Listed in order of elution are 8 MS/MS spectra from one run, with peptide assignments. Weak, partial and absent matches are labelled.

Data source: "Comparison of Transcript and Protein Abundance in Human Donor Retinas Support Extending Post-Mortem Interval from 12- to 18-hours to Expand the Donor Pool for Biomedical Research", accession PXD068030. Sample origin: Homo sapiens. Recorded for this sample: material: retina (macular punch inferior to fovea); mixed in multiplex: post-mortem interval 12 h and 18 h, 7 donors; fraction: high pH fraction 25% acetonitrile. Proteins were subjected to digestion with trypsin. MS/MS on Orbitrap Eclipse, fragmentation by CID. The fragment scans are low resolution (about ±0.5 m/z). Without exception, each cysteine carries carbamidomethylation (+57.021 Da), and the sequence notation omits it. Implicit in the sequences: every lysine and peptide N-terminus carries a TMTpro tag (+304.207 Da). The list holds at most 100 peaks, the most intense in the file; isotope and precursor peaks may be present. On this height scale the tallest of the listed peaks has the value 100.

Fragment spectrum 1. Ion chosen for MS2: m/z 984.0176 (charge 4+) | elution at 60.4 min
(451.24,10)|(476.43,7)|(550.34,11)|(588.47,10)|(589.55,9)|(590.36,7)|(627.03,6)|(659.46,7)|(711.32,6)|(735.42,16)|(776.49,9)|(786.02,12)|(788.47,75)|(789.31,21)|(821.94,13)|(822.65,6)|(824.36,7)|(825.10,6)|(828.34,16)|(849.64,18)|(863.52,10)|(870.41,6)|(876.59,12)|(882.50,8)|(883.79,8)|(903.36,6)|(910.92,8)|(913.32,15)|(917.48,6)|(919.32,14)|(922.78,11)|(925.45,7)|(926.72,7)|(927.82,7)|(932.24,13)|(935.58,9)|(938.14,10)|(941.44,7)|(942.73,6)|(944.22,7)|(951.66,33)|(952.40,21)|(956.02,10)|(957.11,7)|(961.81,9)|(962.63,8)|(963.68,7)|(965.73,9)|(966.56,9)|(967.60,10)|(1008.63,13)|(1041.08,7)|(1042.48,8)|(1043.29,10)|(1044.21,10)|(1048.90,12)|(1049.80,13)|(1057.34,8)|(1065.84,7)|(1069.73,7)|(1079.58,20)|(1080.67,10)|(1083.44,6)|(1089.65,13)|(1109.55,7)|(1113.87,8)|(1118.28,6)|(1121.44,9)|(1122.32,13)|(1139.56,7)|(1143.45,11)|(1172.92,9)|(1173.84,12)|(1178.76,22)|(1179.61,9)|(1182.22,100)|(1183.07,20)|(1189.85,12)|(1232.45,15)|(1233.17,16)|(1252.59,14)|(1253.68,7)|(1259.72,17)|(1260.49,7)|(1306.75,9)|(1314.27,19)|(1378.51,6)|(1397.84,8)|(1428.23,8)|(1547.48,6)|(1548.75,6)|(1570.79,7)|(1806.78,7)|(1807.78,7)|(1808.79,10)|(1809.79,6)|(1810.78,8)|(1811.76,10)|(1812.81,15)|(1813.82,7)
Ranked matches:
- ILQEYQVQYTPQGDSDN[Deamidated]GKENQTVHK [0.75]
- ILQEYQVQYTPQGDSDNGKENQ[Deamidated]TVHK [0.15]
The doubt is over which residue is modified.
From protein: Glutaminase kidney isoform, mitochondrial (GLS, O94925)
Position in protein: 638-663
Peak annotations (best match): 451.24 -> y1 | 588.47 -> y2 | 659.46 -> b3 | 786.02 -> b10^2 | 788.47 -> y4 or b4 | 825.10 -> y9^2 | 876.59 -> y18^3 | 882.50 -> y10^2 | 919.32 -> y19^3 | 951.66 -> b5 | 952.40 -> y20^3 | 1041.08 -> y13^2 | 1069.73 -> y14^2 | 1079.58 -> b6 | 1080.67 -> b6+i | 1178.76 -> b7 | 1179.61 -> b7+i | 1182.22 -> y16^2 | 1306.75 -> b8 | 1314.27 -> y18^2 | 1428.23 -> y20^2 | 1570.79 -> b10

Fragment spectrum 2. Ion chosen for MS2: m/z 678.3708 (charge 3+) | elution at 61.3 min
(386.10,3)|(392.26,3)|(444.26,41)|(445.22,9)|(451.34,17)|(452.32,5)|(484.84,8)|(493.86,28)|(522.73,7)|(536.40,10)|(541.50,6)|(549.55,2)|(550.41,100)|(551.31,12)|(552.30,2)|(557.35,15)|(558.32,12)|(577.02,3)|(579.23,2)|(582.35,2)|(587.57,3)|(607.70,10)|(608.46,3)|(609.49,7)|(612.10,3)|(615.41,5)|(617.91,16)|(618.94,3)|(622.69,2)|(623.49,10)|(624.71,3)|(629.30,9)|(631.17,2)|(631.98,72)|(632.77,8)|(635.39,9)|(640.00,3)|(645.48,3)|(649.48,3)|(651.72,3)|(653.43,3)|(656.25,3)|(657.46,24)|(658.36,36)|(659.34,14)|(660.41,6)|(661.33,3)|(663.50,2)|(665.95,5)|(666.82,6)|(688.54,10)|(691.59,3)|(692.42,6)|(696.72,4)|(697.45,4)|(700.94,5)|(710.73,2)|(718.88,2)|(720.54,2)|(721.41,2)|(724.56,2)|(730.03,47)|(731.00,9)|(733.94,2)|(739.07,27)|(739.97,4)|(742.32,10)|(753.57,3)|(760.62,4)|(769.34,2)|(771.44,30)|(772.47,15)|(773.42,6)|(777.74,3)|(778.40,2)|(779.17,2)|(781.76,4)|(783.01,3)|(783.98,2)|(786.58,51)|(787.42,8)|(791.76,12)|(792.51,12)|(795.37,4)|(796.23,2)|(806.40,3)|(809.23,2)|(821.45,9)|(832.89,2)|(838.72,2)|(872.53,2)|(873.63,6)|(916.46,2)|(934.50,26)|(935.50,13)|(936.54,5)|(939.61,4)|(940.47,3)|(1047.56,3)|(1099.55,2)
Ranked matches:
- HVDDTNLYLTIPTAR [0.99]
Mods: only the fixed ones
Intensity explained: 56%
Bonds covered: 6 of 14
From protein: Retinol-binding protein 3 (RBP3, P10745)
Position in protein: 1182-1196
Termini: one end was not made by the enzyme
Peak annotations: 444.26 -> y4 | 445.22 -> y4+i | 493.86 -> b6^2 | 550.41 -> b7^2 | 557.35 -> y5 | 631.98 -> y11^2 or b8^2 | 658.36 -> y6 | 659.34 -> y6+i | 688.54 -> b9^2 | 730.03 -> b10-18^2 | 739.07 -> b10^2 | 771.44 -> y7 | 772.47 -> y7+i | 786.58 -> b11-18^2 | 934.50 -> y8 | 935.50 -> y8+i | 1047.56 -> y9 | 1099.55 -> b7

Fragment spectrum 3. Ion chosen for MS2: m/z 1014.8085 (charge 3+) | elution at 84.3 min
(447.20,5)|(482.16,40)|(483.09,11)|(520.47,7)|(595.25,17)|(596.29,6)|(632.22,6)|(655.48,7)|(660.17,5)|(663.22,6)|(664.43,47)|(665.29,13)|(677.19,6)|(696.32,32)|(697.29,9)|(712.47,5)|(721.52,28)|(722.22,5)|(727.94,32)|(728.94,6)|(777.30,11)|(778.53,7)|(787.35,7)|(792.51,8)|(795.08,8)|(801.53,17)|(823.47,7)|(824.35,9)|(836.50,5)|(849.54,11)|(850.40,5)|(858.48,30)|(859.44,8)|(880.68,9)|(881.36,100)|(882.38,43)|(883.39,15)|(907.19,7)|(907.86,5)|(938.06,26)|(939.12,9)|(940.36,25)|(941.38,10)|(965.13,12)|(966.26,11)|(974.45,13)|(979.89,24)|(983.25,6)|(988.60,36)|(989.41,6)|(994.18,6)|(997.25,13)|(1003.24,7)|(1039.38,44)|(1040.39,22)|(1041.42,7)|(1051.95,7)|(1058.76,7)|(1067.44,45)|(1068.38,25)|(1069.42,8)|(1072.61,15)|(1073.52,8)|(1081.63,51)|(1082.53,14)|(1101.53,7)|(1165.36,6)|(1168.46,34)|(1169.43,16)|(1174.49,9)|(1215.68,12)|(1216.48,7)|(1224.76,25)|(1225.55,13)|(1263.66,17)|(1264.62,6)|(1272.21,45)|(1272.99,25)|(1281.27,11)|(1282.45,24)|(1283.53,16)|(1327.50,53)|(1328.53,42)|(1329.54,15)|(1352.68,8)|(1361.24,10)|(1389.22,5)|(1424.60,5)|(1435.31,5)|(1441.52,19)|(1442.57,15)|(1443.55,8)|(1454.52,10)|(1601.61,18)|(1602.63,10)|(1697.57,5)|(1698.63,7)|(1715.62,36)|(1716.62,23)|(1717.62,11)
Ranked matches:
- QETNYVENN[Deamidated]GFNPYWGQTLCFR [0.80]
- QETNYVEN[Deamidated]NGFNPYWGQTLCFR [0.15]
The doubt is over which residue is modified.
From protein: 1-phosphatidylinositol 4,5-bisphosphate phosphodiesterase delta-4 (PLCD4, Q9BRC7)
Position in protein: 669-690
Peak annotations (best match): 482.16 -> y3 | 483.09 -> y3+i | 595.25 -> y4 | 596.29 -> y4+i | 663.22 -> b3 | 664.43 -> y10^2 | 696.32 -> y5 | 697.29 -> y5+i | 721.52 -> y11^2 | 727.94 -> b10^2 | 777.30 -> b4 | 795.08 -> y12^2 | 801.53 -> b11^2 | 823.47 -> y13^2 | 824.35 -> y6 | 858.48 -> b12^2 | 880.68 -> y14^2 | 881.36 -> y7 | 882.38 -> y7+i | 938.06 -> y15^2 | 940.36 -> b5 | 941.38 -> b5+i | 988.60 -> b14^2 | 1039.38 -> b6 | 1040.39 -> b6+i | 1051.95 -> y17^2 | 1067.44 -> y8 | 1068.38 -> y8+i | 1072.61 -> b15-18^2 | 1081.63 -> b15^2 | 1168.46 -> b7 | 1169.43 -> b7+i | 1174.49 -> b17^2 | 1215.68 -> b18-18^2 | 1224.76 -> b18^2 | 1272.21 -> b19-18^2 | 1281.27 -> b19^2 | 1282.45 -> b8 | 1283.53 -> b8+i | 1327.50 -> y10 | 1328.53 -> y10+i | 1361.24 -> b20^2 | 1441.52 -> y11 | 1442.57 -> y11+i | 1454.52 -> b10 | 1601.61 -> b11 | 1602.63 -> b11+i | 1697.57 -> b12-18 | 1698.63 -> b12-17 | 1715.62 -> b12 | 1716.62 -> b12+i

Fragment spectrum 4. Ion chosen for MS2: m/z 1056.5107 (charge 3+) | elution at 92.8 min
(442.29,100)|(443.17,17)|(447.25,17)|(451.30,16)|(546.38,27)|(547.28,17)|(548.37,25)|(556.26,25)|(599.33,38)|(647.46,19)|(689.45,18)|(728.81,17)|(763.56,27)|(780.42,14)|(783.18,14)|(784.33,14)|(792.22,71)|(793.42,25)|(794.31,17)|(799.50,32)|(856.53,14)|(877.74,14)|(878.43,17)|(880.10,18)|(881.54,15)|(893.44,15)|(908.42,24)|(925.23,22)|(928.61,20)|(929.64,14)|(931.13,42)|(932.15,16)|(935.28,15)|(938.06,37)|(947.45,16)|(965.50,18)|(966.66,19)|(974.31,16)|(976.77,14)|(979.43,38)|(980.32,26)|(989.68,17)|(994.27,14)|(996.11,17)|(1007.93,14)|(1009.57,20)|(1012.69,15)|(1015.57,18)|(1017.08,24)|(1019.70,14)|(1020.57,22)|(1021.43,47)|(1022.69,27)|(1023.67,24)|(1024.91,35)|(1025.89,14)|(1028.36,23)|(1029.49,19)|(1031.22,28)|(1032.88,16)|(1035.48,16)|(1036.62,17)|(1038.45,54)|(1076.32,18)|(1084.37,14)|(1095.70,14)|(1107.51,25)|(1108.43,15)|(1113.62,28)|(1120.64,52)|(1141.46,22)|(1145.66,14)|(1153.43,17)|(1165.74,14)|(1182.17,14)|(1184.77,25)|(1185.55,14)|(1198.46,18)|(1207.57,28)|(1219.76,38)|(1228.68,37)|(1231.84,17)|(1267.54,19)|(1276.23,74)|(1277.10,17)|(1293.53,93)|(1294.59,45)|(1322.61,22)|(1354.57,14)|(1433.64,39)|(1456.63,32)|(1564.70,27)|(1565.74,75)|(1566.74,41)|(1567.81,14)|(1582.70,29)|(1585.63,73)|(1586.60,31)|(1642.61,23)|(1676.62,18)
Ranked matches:
- SQSWDAAGWYEGPWENAESLR[Deamidated]PLGR [0.90]
Mods: citrullination on R21
Intensity explained: 42%
Bonds covered: 13 of 24
From protein: Isoform 2 of C-terminal-binding protein 2 (CTBP2, P56545-2)
Position in protein: 13-37
Peak annotations: 442.29 -> y4 | 443.17 -> y4+i | 599.33 -> y5 | 763.56 -> y13^2 | 792.22 -> y14^2 | 799.50 -> y7 | 856.53 -> y15^2 | 908.42 -> b5 | 928.61 -> y8 | 929.64 -> y8+i | 938.06 -> y16^2 | 979.43 -> b6 | 980.32 -> b6+i | 1031.22 -> y17^2 | 1107.51 -> b8 | 1108.43 -> b8+i | 1113.62 -> y10 | 1120.64 -> b17^2 | 1219.76 -> b19-18^2 | 1228.68 -> b19^2 | 1276.23 -> b20-18^2 | 1293.53 -> b9 | 1294.59 -> b9+i | 1456.63 -> b10 | 1582.70 -> y14 | 1585.63 -> b11 | 1586.60 -> b11+i | 1642.61 -> b12

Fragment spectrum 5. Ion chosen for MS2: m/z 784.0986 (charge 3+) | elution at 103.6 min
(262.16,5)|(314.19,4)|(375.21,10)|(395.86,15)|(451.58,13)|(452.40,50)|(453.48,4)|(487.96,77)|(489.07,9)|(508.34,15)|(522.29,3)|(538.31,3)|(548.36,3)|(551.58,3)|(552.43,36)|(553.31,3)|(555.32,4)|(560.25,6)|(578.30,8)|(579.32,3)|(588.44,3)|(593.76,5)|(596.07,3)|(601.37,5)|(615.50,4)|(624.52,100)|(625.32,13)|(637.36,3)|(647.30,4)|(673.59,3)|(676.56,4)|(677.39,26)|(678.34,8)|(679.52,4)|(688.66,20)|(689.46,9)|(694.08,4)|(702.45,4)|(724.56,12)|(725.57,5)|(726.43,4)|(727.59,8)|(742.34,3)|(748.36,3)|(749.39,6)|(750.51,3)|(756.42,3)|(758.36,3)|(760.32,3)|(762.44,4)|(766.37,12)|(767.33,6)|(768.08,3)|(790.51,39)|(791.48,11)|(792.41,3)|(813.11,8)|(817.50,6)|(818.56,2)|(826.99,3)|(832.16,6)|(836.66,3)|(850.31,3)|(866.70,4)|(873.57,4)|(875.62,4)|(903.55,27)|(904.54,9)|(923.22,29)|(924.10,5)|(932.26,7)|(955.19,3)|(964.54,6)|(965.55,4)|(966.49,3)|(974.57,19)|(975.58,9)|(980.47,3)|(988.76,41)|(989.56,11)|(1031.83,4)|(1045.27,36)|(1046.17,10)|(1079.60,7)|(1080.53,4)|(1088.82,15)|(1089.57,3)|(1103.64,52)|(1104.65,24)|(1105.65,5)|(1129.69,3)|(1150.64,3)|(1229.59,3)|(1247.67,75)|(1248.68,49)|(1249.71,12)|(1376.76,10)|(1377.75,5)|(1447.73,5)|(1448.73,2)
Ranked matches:
- TGDVLLAEPADFESLLLSR [0.99]
Mods: only the fixed ones
Intensity explained: 74%
Bonds covered: 14 of 18
From protein: Probable ATP-dependent RNA helicase DDX20 (DDX20, Q9UHI6)
Position in protein: 53-71
Peak annotations: 262.16 -> y2 | 375.21 -> y3 | 395.86 -> b5^2 | 452.40 -> b6^2 | 487.96 -> b7^2 | 552.43 -> b8^2 | 578.30 -> b3 | 579.32 -> b3+i | 601.37 -> y5 | 624.52 -> y11^2 | 677.39 -> b4 | 678.34 -> b4+i | 688.66 -> y12^2 or y6 | 724.56 -> y13^2 | 790.51 -> b5 | 791.48 -> b5+i | 817.50 -> y7 | 818.56 -> y7+i | 903.55 -> b6 | 904.54 -> b6+i | 923.22 -> b15-18^2 | 964.54 -> y8 | 965.55 -> y8+i | 974.57 -> b7 | 975.58 -> b7+i | 988.76 -> b16^2 | 1045.27 -> b17^2 | 1079.60 -> y9 | 1080.53 -> y9+i | 1088.82 -> b18^2 | 1103.64 -> b8 | 1104.65 -> b8+i | 1150.64 -> y10 | 1247.67 -> y11 | 1248.68 -> y11+i | 1376.76 -> y12 | 1377.75 -> y12+i | 1447.73 -> y13 | 1448.73 -> y13+i

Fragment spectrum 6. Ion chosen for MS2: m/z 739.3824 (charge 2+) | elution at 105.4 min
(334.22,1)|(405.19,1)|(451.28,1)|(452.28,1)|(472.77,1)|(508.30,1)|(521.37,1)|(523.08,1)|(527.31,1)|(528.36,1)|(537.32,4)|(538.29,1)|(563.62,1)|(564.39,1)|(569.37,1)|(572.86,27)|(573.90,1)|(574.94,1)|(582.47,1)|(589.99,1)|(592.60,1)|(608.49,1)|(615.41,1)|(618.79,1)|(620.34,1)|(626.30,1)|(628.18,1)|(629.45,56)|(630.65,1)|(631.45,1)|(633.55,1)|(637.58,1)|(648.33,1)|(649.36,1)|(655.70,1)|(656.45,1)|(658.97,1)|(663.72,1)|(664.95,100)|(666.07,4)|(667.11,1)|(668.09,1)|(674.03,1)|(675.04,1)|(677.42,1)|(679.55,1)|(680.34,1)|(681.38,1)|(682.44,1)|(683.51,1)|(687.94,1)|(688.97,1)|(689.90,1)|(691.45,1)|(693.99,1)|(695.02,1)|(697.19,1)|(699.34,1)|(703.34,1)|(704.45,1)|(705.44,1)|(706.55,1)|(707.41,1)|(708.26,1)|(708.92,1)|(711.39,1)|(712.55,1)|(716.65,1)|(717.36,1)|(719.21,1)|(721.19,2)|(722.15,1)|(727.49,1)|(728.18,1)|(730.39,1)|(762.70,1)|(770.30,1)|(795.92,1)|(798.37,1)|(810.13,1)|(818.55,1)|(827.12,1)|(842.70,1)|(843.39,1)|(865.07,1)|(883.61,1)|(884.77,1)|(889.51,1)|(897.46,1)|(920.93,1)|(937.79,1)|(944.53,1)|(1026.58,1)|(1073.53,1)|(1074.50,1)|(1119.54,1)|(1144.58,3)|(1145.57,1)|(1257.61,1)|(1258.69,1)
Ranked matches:
- YFTDLEALAM [0.90]
Mods: only the fixed ones
Intensity explained: 13%
Bonds covered: 1 of 9
From protein: Rod cGMP-specific 3',5'-cyclic phosphodiesterase subunit alpha (PDE6A, P16499)
Position in protein: 583-592
Termini: one end was not made by the enzyme
Peak annotations: 572.86 -> b7^2 | 1144.58 -> b7 | 1145.57 -> b7+i

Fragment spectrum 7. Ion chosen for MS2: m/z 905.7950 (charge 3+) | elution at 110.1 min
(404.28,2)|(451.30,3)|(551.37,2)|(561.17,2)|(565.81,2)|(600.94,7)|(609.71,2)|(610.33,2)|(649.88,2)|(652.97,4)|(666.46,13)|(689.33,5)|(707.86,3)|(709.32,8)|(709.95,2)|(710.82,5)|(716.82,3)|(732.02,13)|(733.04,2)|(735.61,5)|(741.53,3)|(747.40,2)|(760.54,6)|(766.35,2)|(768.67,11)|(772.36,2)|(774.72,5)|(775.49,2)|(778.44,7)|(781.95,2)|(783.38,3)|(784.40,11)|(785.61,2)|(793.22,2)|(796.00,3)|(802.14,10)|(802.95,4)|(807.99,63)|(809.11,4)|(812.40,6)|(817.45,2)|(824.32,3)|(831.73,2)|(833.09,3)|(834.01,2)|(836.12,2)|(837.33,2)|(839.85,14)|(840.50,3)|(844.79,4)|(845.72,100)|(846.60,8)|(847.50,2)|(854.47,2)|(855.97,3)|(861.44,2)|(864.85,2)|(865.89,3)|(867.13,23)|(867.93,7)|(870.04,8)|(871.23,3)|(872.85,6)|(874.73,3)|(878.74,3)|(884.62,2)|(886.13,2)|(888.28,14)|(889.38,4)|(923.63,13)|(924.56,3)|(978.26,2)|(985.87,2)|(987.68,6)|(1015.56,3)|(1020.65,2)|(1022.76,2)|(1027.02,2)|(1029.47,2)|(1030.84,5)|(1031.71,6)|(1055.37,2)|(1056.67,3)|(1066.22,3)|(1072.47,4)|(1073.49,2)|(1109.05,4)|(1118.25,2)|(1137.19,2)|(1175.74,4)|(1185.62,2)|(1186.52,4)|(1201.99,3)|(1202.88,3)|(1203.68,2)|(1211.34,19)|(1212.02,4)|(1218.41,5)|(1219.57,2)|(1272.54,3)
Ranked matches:
- VSPETVDSVIMGNVLQSSSDAIY [0.60]
Peak annotations: 404.28 -> b1 | 666.46 -> b10^2 | 732.02 -> b11^2 | 807.99 -> b21^3 or b13-18^2 | 845.72 -> b22^3 | 867.13 -> b14^2 | 923.63 -> b15^2 | 1211.34 -> b21^2

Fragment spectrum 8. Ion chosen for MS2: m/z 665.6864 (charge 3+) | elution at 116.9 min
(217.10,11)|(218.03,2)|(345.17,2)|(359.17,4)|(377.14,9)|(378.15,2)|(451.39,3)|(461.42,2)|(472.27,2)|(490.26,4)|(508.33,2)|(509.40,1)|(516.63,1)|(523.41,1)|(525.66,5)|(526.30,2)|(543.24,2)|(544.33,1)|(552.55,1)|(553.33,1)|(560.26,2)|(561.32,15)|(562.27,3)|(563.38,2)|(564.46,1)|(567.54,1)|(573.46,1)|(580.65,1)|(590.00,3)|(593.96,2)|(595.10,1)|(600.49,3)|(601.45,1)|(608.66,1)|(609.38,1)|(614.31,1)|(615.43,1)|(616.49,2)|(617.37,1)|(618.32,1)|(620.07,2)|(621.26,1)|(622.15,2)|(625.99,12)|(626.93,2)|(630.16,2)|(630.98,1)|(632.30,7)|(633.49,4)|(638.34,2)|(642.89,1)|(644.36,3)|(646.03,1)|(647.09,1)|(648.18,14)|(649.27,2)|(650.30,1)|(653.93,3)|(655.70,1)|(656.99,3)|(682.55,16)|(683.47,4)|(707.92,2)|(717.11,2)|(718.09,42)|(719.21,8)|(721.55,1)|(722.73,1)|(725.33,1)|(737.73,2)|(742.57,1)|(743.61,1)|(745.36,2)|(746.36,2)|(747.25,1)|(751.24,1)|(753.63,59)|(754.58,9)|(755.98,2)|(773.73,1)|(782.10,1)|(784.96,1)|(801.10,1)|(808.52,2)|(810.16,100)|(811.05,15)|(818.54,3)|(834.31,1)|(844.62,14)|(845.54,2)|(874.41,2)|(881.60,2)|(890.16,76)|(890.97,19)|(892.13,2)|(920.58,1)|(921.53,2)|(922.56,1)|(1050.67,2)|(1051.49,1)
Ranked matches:
- FGEGLLEAELAALCPT [0.90]
Mods: only the fixed ones
Intensity explained: 63%
Bonds covered: 7 of 15
From protein: Heat shock protein beta-6 (HSPB6, O14558)
Position in protein: 33-48
Termini: one end was not made by the enzyme
Peak annotations: 217.10 -> y2 | 359.17 -> y3-18 | 377.14 -> y3 | 378.15 -> y3+i | 472.27 -> y4-18 | 490.26 -> y4 | 561.32 -> y5 or b8^2 | 625.99 -> b9^2 | 632.30 -> y6 | 682.55 -> b10^2 | 718.09 -> b11^2 | 753.63 -> b12^2 | 808.52 -> b5 | 810.16 -> b13^2 | 890.16 -> b14^2